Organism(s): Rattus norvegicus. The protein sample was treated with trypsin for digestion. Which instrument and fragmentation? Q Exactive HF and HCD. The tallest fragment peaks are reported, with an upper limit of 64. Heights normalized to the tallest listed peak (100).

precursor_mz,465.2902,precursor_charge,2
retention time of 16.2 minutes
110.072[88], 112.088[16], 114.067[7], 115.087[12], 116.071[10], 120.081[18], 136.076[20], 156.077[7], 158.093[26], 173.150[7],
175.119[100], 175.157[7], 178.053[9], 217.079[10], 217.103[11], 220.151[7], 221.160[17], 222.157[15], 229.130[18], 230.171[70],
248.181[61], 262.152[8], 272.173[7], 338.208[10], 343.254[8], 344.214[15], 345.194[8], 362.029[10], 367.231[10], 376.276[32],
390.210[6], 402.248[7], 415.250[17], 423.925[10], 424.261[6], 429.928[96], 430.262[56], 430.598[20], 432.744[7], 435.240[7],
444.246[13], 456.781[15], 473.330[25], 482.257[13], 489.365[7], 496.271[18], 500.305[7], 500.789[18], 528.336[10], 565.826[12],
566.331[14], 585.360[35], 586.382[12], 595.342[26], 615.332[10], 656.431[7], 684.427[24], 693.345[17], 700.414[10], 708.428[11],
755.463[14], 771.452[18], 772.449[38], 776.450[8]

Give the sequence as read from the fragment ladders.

With a charge of 2+, the precursor at m/z 465.2902 amounts to 928.566 Da as a neutral molecule.

b ladder, starting at 1.007 for a proton, read from the N-terminus:
b1 344.214: +343.207 = N with the terminal +229.16
b2 415.250: +71.036 = A
b3 528.336: +113.086 = L/I
b4 585.360: +57.024 = G
b5 684.427: +99.067 = V
b6 755.463: +71.036 = A
Taking water and the last b ion from MH+ leaves 156.10 = R

The match is the peptide [TMT6plex]-NAIGVAR. Its calculated mass is 928.566 Da. The mass differences alone cannot distinguish L from I.

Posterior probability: 0.98
What each peak is: 175.119 y1 +R | 402.248 y4 +GVA | 344.214 b1 +[TMT6plex]-N | 415.250 b2 +A | 528.336 b3 +I | 585.360 b4 +G | 684.427 b5 +V | 755.463 b6 +A | 158.093 y1-NH3 | 229.130 y2-NH3 | 656.431 a5 | 456.781 precursor-NH3²⁺ | 112.088 Imm-R-NH3 | 230.171 whole tag